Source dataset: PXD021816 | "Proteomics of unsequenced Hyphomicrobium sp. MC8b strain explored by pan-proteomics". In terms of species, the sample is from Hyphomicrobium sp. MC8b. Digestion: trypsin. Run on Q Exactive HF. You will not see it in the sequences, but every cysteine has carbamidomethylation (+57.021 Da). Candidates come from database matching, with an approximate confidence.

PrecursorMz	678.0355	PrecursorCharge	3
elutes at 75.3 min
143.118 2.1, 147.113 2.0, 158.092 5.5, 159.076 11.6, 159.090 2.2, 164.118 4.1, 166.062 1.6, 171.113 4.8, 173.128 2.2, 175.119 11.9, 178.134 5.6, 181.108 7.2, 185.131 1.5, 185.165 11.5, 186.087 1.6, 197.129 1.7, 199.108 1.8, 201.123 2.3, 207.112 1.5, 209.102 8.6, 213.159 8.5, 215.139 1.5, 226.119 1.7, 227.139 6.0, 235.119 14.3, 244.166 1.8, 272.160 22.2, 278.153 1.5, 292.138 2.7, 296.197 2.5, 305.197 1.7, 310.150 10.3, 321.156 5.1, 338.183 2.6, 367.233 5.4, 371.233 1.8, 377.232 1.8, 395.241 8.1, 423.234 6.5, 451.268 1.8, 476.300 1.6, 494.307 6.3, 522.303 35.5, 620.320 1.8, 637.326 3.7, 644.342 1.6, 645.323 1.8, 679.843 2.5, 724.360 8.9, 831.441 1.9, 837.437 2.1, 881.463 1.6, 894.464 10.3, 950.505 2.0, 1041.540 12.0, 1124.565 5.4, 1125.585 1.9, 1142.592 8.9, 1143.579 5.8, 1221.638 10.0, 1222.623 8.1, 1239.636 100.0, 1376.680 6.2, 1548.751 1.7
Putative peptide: TGIVLTAHPTFGLSDALYR (very strong, 99%)
PTMs: none
Monoisotopic mass: 2031.0789 Da
Intensity explained: 84%
Cleavages seen: 16 of 18
Stretches of unproven order: T1-G2, T6-A7
Matched peaks: 175.12 is y1, 338.18 is y2, 451.27 is y3, 522.30 is y4, 637.33 is y5, 724.36 is y6, 837.44 is y7, 894.46 is y8, 1041.54 is y9, 1142.59 is y10, 1239.64 is y11, 620.32 is y11^2, 1376.68 is y12, 1548.75 is y14, 831.44 is y15^2, 159.08 is b2, 272.16 is b3, 371.23 is b4, 158.09 is y1-17, 321.16 is y2-17, 1124.57 is y10-18, 1221.64 is y11-18, 1222.62 is y11-17, 679.84 is y12-18^2, 244.17 is a3, 143.12 is int. GI-28, 171.11 is int. GI, 173.13 is int. LS-28, 181.11 is int. AH-28, 185.17 is int. IV-28, 197.13 is int. LT-18, 199.11 is int. PT, 201.12 is int. LS, 209.10 is int. AH, 213.16 is int. IV, 215.14 is int. LT, 235.12 is int. HP, 292.14 is int. TAH-18, 310.15 is int. TAH, 423.23 is int. LTAH